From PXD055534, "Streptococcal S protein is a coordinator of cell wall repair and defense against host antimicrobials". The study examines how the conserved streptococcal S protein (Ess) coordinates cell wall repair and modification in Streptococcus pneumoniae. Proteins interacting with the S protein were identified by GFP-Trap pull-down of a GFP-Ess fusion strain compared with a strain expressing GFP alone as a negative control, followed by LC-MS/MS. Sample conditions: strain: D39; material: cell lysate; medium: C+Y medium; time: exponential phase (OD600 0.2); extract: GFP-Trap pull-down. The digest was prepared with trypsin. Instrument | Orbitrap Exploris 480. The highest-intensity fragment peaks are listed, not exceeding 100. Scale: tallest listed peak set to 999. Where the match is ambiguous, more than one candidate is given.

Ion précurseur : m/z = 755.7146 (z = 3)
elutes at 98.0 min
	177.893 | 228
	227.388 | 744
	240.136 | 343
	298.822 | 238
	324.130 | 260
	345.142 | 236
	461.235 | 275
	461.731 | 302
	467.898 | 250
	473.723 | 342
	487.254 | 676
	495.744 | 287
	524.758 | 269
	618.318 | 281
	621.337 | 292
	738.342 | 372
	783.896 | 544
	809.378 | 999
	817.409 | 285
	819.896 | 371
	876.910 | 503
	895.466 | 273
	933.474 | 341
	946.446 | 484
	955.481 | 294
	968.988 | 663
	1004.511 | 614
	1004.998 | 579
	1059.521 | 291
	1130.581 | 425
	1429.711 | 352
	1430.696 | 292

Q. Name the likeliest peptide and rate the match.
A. ASVAALDAHGELALHAFEETGR [very strong, 99%]

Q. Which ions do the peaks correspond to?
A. 809.378 = y7 | 968.988 = y18²⁺ | 1004.511 = y19²⁺ | 783.896 = y14²⁺ | 876.910 = y16²⁺ | 946.446 = y8 | 1130.581 = y10 | 738.342 = y6 | 1429.711 = y13 | 240.136 = b3-H2O | 473.723 = y8²⁺ | 933.474 = y17²⁺ | 1059.521 = y9 | 324.130 = internal DAH

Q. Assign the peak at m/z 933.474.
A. Assignment for m/z 933.474: y17²⁺, i.e. the last 17 residues (LDAHGELALHAFEETGR), charge 2+.